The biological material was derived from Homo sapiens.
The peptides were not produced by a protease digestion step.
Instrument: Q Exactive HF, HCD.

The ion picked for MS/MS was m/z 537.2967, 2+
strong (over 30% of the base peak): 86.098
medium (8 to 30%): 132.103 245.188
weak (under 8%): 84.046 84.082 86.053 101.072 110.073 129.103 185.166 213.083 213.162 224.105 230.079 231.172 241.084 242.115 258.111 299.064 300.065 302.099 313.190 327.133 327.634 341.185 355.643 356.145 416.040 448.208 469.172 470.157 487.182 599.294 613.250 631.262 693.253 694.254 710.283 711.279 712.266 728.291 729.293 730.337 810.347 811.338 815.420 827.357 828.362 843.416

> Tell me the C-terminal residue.
Leucine or isoleucine, written L/I.

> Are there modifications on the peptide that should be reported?
No, nothing to report.

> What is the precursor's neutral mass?
The calculation (m/z − 1.00728) × 2 returns 1072.579 Da.

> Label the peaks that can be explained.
[(132.103, "y1"), (231.172, "y2"), (631.262, "b5"), (730.337, "b6"), (843.416, "b7"), (213.162, "y2-H2O"), (613.250, "b5-H2O"), (815.420, "a7"), (84.046, "imm E-H2O"), (84.082, "imm K-NH3"), (86.098, "imm L/I")]

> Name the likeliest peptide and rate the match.
- KEEEDVLVL (confidence 99%)